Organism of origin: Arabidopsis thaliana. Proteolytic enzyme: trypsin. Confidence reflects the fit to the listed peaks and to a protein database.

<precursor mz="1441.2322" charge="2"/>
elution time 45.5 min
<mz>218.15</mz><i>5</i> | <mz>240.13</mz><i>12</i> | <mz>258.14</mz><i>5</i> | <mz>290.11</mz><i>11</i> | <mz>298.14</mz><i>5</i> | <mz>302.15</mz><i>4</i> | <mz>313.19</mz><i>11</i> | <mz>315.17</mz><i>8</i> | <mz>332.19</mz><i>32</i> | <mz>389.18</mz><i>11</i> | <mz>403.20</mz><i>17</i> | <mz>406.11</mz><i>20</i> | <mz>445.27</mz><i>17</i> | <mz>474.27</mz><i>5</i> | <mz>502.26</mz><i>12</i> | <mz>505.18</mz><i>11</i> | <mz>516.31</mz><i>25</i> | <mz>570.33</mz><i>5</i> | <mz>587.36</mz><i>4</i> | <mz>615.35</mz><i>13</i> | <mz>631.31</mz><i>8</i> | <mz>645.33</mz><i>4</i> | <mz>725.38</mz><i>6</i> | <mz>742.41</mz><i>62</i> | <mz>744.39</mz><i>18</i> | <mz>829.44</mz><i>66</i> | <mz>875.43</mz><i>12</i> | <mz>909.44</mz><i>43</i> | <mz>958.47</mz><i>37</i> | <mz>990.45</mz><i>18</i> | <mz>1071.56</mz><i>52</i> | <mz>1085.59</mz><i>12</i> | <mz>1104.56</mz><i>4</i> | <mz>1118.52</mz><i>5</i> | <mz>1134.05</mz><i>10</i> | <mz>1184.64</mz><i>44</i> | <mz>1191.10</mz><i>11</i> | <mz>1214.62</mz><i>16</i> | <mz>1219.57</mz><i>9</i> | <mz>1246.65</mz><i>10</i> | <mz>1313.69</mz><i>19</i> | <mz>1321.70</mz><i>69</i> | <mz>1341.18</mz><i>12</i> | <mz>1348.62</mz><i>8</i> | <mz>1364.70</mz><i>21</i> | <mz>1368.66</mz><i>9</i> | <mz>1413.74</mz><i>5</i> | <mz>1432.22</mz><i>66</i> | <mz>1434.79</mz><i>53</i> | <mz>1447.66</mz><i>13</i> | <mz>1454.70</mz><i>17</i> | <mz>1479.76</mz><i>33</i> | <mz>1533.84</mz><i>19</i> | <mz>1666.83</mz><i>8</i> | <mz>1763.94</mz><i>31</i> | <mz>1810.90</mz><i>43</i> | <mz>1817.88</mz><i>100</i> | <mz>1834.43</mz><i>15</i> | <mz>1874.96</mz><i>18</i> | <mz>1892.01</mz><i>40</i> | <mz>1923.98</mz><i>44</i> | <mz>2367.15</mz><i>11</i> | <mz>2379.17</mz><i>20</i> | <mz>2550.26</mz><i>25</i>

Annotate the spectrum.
{"y2 +AK": 218.15, "y3 +N": 332.19, "y4 +L": 445.27, "y5 +A": 516.31, "y7 +PE": 742.41, "y8 +S": 829.44, "y9 +E": 958.47, "y10 +L": 1071.56, "y11 +L": 1184.64, "y12 +H": 1321.70, "y13 +L": 1434.79, "y14 +V": 1533.84, "y16 +TE": 1763.94, "y17 +Q": 1892.01, "y20++ +EMD": 1134.05, "y24++": 1341.18, "b3 +VTG": 258.14, "b4 +M": 389.18, "b5 +L": 502.26, "b6 +L": 615.35, "b7 +E": 744.39, "b8 +M": 875.43, "b9 +D": 990.45, "b10 +Q": 1118.52, "b11 +T": 1219.57, "b12 +E": 1348.62, "b13 +V": 1447.66, "b16 +LHL": 1810.90, "b17 +L": 1923.98, "b23": 2550.26, "y3-NH3": 315.17, "y7-NH3": 725.38, "y17-NH3": 1874.96, "b3-H2O": 240.13, "a5": 474.27, "a6": 587.36, "p-H2O++": 1432.22, "TGM internal": 290.11, "PEA internal": 298.14, "GML internal": 302.15, "TGML internal": 403.20}

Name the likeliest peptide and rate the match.
#1 VTGMLLEMDQTEVLHLLESPEALNAK: secure, 99%

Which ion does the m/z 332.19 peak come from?
It is y3 at m/z 332.19: the last 3 residues (NAK), charge 1+.

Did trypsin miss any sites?
Zero missed sites.

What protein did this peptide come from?
Polyadenylate-binding protein 4 (PAB4, O22173), residues 597 to 622; it is shared, with other genes numbering 2.

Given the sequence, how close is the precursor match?
The expected m/z is 1441.2379, making the error -4.0 ppm.